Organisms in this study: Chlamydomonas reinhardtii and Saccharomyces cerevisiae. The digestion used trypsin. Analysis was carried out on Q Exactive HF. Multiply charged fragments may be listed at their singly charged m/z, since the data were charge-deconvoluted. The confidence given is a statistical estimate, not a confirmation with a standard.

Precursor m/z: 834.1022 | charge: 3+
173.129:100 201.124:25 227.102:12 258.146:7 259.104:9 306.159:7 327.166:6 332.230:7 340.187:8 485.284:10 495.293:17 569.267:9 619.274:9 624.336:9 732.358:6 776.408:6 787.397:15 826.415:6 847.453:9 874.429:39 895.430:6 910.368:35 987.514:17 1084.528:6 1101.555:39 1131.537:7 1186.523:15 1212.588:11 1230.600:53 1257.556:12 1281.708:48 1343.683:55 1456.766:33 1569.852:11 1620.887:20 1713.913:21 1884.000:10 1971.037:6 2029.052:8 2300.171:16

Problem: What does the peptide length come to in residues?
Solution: 25 residues in total.

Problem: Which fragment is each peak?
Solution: y3 at 332.230 | y4 at 495.293 | y5 at 624.336 | y7 at 874.429 | y8 at 987.514 | y9 at 1101.555 | y10 at 1230.600 | y11 at 1343.683 | y12 at 1456.766 | y13 at 1569.852 | y17 at 1884.000 | y18 at 1971.037 | y23 at 2300.171 | b2 at 201.124 | b3 at 258.146 | b10 at 787.397 | b19 at 1713.913 | y9-NH3 at 1084.528 | y10-H2O at 1212.588 | b11-H2O at 826.415 | a2 at 173.129

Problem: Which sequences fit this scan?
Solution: SLGGGTGSGLGSLLLENLSYEYGKK
Posterior probability: 0.99

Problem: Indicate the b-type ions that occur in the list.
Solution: b2, b3, b10 and b19.